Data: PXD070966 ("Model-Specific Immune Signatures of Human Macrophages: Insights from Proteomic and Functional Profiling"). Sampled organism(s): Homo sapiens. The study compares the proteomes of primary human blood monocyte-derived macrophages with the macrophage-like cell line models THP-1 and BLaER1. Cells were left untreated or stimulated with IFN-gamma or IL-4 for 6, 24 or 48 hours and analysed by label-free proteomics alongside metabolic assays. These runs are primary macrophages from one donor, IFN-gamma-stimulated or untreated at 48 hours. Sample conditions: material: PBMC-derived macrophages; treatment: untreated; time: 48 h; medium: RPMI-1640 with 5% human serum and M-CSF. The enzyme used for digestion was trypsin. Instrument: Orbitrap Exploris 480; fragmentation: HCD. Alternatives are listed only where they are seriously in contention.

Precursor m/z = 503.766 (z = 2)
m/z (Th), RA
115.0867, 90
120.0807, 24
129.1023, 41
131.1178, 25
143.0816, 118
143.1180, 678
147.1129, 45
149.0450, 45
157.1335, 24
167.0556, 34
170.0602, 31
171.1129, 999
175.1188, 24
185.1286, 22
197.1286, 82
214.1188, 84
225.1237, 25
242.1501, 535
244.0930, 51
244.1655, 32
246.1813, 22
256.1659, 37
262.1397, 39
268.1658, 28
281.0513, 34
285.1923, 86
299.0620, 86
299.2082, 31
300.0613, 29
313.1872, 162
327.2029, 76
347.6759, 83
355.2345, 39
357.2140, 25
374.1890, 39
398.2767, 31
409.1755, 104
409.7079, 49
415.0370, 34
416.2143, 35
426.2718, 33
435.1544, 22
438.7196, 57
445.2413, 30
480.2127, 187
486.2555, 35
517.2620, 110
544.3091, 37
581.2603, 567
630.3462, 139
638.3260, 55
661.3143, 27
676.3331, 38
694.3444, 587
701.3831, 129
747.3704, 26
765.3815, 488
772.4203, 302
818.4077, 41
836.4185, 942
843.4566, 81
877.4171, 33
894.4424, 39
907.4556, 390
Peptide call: VAAALTAM[Oxidation]DK
Confidence: high, 99%
Molecular formula: C42H75N11O15S
Theoretical neutral mass: 1005.5165 Da
Explained intensity: 88%
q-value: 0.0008
Source protein: Thymidine phosphorylase (TYMP, P19971)
Position in protein: 266-275
Taxon: Homo sapiens
Observed mass: 1005.517 Da
Residues the ladder does not order: none
Peak labels: 147.1129 is y1, 262.1397 is y2, 409.1755 is y3, 480.2127 is y4, 581.2603 is y5, 694.3444 is y6, 347.6759 is y6 2+, 765.3815 is y7, 836.4185 is y8, 907.4556 is y9, 171.1129 is b2, 242.1501 is b3, 313.1872 is b4, 426.2718 is b5, 129.1023 is y1-H2O, 416.2143 is y4-CH4SO, 517.2620 is y5-CH4SO, 630.3462 is y6-CH4SO, 676.3331 is y6-H2O, 701.3831 is y7-CH4SO, 747.3704 is y7-H2O, 374.1890 is y7-H2O 2+, 772.4203 is y8-CH4SO, 818.4077 is y8-H2O, 409.7079 is y8-H2O 2+, 843.4566 is y9-CH4SO, 143.1180 is a2, 285.1923 is a4, 398.2767 is a5, 115.0867 is int(AA-CO), 143.0816 is int(AA), 157.1335 is int(AL-CO), 185.1286 is int(AL), 214.1188 is int(AAA), 256.1659 is int(AAL), 327.2029 is int(AAAL), 357.2140 is int(AALT), 435.1544 is int(TAM[Oxidation]D)